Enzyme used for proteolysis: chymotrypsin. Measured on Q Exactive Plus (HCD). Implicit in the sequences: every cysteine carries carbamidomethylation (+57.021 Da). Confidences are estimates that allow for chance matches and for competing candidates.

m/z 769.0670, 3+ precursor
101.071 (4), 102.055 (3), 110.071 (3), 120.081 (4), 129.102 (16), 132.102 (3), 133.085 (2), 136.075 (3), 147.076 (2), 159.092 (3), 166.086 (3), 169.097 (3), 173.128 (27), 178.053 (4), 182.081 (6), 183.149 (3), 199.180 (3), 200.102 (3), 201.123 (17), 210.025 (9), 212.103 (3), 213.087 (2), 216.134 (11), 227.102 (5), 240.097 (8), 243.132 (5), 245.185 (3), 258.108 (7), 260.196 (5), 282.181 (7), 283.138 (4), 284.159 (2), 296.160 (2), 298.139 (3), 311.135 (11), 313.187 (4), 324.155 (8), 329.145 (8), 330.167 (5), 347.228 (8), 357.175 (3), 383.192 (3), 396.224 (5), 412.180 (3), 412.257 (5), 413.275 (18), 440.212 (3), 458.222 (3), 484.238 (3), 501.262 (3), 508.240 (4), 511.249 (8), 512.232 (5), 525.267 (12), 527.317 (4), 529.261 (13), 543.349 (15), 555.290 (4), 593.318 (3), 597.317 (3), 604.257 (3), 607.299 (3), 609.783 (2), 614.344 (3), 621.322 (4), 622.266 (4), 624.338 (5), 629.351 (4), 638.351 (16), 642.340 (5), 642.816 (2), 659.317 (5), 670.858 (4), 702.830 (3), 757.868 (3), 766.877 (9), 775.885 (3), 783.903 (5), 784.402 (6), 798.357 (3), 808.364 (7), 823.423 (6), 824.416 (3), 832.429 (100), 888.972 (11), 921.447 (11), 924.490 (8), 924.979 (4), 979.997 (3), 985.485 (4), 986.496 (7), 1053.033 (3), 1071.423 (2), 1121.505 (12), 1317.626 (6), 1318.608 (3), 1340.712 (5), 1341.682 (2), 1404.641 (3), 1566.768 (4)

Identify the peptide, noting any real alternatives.
SLEQALPPEPKEENAEPVSKL (0.99)

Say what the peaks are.
Q immonium 101.07 | E immonium 102.06 | y1 132.10 | a2 173.13 | internal QA 200.10 | b2 201.12 | internal SK 216.13 | internal PE 227.10 | internal EQ-H2O 240.10 | internal LE 243.13 | internal EQ 258.11 | y2 260.20 | internal ALP 282.18 | internal PVS 284.16 | internal AEP 298.14 | internal EQA-H2O 311.14 | internal QAL 313.19 | internal PPE 324.16 | internal EQA 329.15 | b3 330.17 | y3 347.23 | internal NAEP 412.18 | internal PVSK 412.26 | b4-H2O 440.21 | b4 458.22 | internal EPKE 484.24 | a5 501.26 | b5-H2O 511.25 | b5-NH3 512.23 | b5 529.26 | y5 543.35 | b6-H2O 624.34 | b6 642.34 | y12++ 670.86 | y14++ 783.90 | y14++ iso1 784.40 | y15-H2O++ 823.42 | y15++ 832.43 | y16++ 888.97 | b17-H2O++ 921.45 | y17++ 924.49 | y19++ 1053.03 | y12 1340.71

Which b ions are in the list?
b2, b3, b4, b5 and b6.

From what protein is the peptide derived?
FAS-associated factor 1 (FAF1, Q9UNN5), residues 556 to 576.